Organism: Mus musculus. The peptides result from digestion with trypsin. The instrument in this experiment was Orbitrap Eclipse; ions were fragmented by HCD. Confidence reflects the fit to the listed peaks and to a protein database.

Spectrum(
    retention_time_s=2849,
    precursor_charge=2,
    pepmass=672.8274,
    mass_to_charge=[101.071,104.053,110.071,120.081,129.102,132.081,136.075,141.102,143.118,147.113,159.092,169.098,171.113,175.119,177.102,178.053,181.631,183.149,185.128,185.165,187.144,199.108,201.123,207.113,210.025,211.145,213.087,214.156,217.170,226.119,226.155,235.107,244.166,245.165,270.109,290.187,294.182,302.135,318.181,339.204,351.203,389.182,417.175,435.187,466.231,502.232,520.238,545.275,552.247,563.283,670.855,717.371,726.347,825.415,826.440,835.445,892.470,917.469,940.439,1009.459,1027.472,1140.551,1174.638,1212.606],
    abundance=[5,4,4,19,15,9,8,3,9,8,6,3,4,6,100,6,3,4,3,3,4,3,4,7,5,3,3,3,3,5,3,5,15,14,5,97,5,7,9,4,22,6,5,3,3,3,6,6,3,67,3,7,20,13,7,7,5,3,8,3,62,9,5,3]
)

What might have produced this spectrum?
(+57.02)-FLSDVYPDGFK (highly likely, 85%) or other (less likely, 15%)

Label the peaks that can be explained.
imm F 120.08
y_1-H2O 129.10
imm Y 136.08
y_1 147.11
a_1 177.10
LS internal 201.12
PD internal 213.09
PDG internal 270.11
a_2 290.19
y_2 294.18
SDV internal 302.14
b_2 318.18
y_3 351.20
PDGF internal 417.18
y_4 466.23
b_4-H2O 502.23
b_4 520.24
y_5-H2O 545.28
y_5 563.28
y_6 726.35
y_7 825.42
y_8 940.44
y_9-H2O 1009.46
y_9 1027.47
y_10 1140.55

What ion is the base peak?
Identity of m/z 177.102: a_1 - the first residue (F), charge 1+, minus CO.

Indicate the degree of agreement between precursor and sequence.
By calculation the m/z is 672.8272, which means an error of +0.4 ppm.

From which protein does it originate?
Propionyl-CoA carboxylase alpha chain, mitochondrial (Pcca, Q91ZA3), residues 499 to 509.